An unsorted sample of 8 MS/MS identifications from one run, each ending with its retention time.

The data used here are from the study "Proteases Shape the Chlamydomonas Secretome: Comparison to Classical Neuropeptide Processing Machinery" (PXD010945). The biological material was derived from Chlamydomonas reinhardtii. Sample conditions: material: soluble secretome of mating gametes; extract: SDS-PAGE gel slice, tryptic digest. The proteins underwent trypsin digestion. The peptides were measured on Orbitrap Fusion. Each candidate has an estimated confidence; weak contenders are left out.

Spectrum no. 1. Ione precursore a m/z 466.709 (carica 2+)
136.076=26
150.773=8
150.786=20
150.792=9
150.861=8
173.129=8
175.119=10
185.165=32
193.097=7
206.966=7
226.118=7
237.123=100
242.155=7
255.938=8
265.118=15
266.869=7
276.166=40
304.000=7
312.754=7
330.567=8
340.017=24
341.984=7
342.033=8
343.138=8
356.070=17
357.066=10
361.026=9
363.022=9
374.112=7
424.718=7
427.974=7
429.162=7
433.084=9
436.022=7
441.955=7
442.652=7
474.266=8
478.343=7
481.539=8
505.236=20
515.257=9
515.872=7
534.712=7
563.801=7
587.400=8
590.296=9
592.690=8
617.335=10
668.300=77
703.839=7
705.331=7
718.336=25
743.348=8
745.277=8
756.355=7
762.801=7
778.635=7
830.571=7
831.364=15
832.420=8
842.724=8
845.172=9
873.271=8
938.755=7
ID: TYYNDTR (0.99)
Peak labels:
* 175.119 = y1
* 276.166 = y2
* 505.236 = y4
* 668.300 = y5
* 831.364 = y6
* 265.118 = b2
* 237.123 = a2
* 136.076 = imm Y
RT: 20.2 min

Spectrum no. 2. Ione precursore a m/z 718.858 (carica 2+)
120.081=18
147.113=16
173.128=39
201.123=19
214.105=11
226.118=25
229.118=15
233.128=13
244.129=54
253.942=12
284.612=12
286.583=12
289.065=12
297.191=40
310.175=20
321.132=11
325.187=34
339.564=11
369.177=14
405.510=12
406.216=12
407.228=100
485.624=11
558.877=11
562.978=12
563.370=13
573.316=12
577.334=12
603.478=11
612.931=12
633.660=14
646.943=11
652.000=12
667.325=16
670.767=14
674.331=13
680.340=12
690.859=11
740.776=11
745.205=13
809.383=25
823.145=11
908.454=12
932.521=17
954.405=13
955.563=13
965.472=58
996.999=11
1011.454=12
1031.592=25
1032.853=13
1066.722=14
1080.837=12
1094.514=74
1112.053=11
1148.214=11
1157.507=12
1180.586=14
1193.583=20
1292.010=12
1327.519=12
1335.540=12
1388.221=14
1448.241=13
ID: AATVEGVESWPYK (0.99)
Peak labels:
* 147.113 = y1
* 310.175 = y2
* 407.228 = y3
* 680.340 = y5
* 809.383 = y6
* 908.454 = y7
* 965.472 = y8
* 1094.514 = y9
* 1193.583 = y10
* 244.129 = b3
* 674.331 = y12-18(2+)
* 226.118 = b3-18
* 325.187 = b4-18
RT: 77.1 min

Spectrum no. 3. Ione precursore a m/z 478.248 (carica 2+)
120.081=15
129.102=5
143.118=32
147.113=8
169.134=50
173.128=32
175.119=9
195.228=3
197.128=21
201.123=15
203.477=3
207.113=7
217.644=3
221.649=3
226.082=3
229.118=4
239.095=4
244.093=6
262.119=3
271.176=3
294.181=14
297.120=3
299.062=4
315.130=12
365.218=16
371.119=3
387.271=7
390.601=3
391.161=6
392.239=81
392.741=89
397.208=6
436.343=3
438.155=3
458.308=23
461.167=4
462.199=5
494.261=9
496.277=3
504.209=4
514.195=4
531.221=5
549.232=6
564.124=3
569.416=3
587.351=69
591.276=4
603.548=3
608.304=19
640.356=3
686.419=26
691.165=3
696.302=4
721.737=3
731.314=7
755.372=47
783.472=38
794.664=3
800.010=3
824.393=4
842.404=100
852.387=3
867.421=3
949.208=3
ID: ISFNEAFK (0.99)
Peak labels:
* 147.113 = y1
* 294.181 = y2
* 365.218 = y3
* 494.261 = y4
* 608.304 = y5
* 755.372 = y6
* 842.404 = y7
* 201.123 = b2
* 591.276 = b5
* 129.102 = y1-18
* 824.393 = y7-18
* 173.128 = a2
* 297.120 = int(NEA-18)
* 315.130 = int(NEA)
* 391.161 = int(FNE)
* 462.199 = int(FNEA)
* 120.081 = imm F
RT: 74.5 min

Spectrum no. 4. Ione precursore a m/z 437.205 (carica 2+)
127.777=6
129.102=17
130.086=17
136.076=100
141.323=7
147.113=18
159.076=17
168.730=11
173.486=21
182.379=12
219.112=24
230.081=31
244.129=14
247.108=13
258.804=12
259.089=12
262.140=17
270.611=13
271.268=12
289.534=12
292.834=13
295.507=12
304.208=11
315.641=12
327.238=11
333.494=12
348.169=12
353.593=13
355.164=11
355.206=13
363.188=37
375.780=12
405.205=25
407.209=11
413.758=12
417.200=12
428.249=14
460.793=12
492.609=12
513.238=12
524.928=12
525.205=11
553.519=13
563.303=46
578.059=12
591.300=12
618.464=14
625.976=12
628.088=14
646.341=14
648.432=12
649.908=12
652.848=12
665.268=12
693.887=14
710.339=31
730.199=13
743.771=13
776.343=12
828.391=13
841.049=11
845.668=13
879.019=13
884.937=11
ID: YM(ox)SLTDK (0.99)
Peak labels:
* 147.113 = y1
* 262.140 = y2
* 363.188 = y3
* 563.303 = y5
* 710.339 = y6
* 129.102 = y1-18
* 130.086 = y1-17
* 244.129 = y2-18
* 646.341 = y6-64
* 247.108 = b2-64
* 405.205 = parent-64(2+)
* 417.200 = int(SLTD)
* 136.076 = imm Y
RT: 26.3 min

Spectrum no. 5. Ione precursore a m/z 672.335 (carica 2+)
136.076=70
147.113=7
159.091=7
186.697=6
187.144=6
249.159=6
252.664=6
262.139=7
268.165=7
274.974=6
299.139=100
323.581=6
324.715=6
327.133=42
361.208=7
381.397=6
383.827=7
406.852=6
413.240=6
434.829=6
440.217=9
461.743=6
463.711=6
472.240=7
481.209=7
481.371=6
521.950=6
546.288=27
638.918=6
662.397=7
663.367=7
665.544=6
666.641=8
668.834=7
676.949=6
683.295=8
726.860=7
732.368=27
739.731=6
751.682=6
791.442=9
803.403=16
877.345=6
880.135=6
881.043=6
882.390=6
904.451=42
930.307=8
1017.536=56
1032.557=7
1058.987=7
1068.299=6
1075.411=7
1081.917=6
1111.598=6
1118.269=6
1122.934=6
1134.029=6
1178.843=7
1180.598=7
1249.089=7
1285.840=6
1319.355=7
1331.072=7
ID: YYLTAWGQVDK (0.99)
Peak labels:
* 147.113 = y1
* 262.139 = y2
* 361.208 = y3
* 546.288 = y5
* 732.368 = y6
* 803.403 = y7
* 904.451 = y8
* 1017.536 = y9
* 1180.598 = y10
* 327.133 = b2
* 440.217 = b3
* 472.240 = y4-17
* 299.139 = a2
* 136.076 = imm Y
* 159.091 = imm W
RT: 85.9 min

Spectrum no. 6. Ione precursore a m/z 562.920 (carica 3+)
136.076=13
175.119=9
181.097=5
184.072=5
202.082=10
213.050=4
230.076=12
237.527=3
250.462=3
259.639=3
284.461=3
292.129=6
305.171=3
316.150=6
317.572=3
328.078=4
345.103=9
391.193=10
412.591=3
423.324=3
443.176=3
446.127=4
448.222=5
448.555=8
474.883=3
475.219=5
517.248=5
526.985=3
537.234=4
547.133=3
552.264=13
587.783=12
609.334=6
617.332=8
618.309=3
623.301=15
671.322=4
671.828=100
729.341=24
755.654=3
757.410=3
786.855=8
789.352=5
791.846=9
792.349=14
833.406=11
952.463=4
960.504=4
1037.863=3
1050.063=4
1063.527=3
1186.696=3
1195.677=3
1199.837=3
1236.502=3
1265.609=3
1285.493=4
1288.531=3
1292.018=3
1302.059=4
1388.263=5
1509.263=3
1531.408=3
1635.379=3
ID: NDDPAAASRPWDTDR (0.99)
Peak labels:
* 175.119 = y1
* 391.193 = y3
* 789.352 = y6
* 552.264 = y9(2+)
* 587.783 = y10(2+)
* 623.301 = y11(2+)
* 671.828 = y12(2+)
* 448.222 = y12(3+)
* 729.341 = y13(2+)
* 786.855 = y14(2+)
* 230.076 = b2
* 345.103 = b3
* 213.050 = b2-17
* 328.078 = b3-17
* 202.082 = a2
RT: 48.3 min

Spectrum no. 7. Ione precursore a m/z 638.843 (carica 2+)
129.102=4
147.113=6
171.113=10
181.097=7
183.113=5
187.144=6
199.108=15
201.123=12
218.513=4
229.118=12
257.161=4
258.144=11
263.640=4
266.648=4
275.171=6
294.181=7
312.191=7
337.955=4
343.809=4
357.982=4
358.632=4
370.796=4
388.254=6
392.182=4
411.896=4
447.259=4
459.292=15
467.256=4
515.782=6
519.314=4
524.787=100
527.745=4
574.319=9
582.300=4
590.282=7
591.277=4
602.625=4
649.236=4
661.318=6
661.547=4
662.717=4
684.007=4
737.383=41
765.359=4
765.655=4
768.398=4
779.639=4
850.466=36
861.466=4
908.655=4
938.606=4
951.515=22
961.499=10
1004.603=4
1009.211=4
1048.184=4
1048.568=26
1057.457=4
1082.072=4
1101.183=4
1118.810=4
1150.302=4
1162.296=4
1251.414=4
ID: LDPTIYDALQK (0.99)
Peak labels:
* 147.113 = y1
* 275.171 = y2
* 388.254 = y3
* 459.292 = y4
* 574.319 = y5
* 737.383 = y6
* 850.466 = y7
* 951.515 = y8
* 1048.568 = y9
* 524.787 = y9(2+)
* 582.300 = y10(2+)
* 229.118 = b2
* 129.102 = y1-18
* 257.161 = y2-18
* 258.144 = y2-17
* 467.256 = y8-18(2+)
* 515.782 = y9-18(2+)
* 201.123 = a2
* 171.113 = int(PT-28)
* 181.097 = int(PT-18)
* 199.108 = int(PT)
* 294.181 = int(PTI-18)
* 312.191 = int(PTI)
* 392.182 = int(IYD)
* 590.282 = int(PTIYD)
* 661.318 = int(PTIYDA)
RT: 82.5 min

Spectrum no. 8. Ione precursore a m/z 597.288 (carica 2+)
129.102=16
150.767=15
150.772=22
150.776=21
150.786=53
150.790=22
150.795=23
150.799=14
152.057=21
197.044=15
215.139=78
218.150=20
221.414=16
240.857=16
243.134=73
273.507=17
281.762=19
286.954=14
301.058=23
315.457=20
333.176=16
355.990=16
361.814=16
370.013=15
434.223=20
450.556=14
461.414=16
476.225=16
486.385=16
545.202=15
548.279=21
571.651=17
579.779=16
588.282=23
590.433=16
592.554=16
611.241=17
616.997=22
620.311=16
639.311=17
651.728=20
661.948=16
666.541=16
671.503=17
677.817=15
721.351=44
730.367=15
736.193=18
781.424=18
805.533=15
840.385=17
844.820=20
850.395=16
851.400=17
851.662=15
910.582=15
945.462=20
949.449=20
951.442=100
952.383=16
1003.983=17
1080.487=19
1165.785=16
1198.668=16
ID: LETETWTDAK (0.99)
Peak labels:
* 218.150 = y2
* 333.176 = y3
* 434.223 = y4
* 620.311 = y5
* 721.351 = y6
* 850.395 = y7
* 951.442 = y8
* 476.225 = y8(2+)
* 1080.487 = y9
* 243.134 = b2
* 129.102 = y1-18
* 215.139 = a2
* 588.282 = parent-18(2+)
* 851.400 = y7+i
RT: 52.3 min